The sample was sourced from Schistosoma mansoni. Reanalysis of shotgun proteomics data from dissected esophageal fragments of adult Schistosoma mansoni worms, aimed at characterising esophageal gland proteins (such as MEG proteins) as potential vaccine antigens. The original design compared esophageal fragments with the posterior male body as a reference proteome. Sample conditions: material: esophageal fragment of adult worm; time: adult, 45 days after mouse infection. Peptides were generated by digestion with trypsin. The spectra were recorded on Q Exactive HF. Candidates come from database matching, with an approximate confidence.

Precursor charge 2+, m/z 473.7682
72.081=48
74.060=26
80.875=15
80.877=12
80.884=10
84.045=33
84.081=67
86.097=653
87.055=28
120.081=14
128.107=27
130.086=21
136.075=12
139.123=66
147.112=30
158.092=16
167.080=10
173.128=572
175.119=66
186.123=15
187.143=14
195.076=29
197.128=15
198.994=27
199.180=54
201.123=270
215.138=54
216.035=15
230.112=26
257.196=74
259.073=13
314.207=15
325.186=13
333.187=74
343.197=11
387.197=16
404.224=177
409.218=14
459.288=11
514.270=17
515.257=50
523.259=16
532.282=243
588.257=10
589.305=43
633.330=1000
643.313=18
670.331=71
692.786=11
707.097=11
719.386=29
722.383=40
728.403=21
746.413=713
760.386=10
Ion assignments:
  633.33 y6
  746.41 y7
  86.10 imm L/I
  173.13 a2
  201.12 b2
  532.28 y5
  404.22 y4
  333.19 y3
  175.12 y1
  215.14 internal-IT
  515.26 y5-NH3
  84.05 imm Q-NH3
  74.06 imm T
  230.11 internal-TQ
  728.40 y7-H2O
  514.27 y5-H2O
  158.09 y1-NH3
  387.20 y4-NH3
  197.13 internal-IT-H2O
  314.21 b3
  187.14 internal-IT-CO
  325.19 internal-ITQ-H2O
  343.20 internal-ITQ
Best candidate: SLITQAGTR (confident)
PTMs: none
Elemental formula: C39H71N13O14
Error: -2.6 ppm
Share of listed intensity explained: 82%
Backbone bonds with an ion: 6 of 8
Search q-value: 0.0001
Residues the ladder does not order: S1-L2, G7-T8